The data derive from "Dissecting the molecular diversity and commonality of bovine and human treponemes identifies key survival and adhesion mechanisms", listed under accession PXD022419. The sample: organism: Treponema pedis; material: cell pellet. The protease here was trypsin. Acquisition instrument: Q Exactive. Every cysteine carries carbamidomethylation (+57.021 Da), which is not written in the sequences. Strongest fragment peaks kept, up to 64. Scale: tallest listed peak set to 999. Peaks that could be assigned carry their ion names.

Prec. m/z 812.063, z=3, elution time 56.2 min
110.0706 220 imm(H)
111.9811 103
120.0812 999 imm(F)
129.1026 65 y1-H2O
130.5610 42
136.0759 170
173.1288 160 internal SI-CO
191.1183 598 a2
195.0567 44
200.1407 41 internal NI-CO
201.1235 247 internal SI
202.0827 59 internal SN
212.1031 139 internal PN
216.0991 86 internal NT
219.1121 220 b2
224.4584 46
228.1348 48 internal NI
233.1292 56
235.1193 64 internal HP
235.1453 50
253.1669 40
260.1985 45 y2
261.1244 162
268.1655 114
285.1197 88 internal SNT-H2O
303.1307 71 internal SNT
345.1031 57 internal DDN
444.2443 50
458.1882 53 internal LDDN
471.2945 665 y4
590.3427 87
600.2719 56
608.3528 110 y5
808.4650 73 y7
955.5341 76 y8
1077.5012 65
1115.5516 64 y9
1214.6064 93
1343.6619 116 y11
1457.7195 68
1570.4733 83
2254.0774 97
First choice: AFSNTLDDNIEVCFSIHPNIK
Estimated confidence: 90%
Chemical formula: C107H164N28O35S
Theoretical neutral mass: 2433.1635 Da
Cleavages seen: 8 of 20
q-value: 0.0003
Protein: Adenylate/guanylate cyclase catalytic (TPE_0017, S5ZR62)
Location: 97-117
Residues whose order the peaks leave open: A1-F2, S3-I10, E11-V12, S15-I16, P18-N19, I20-K21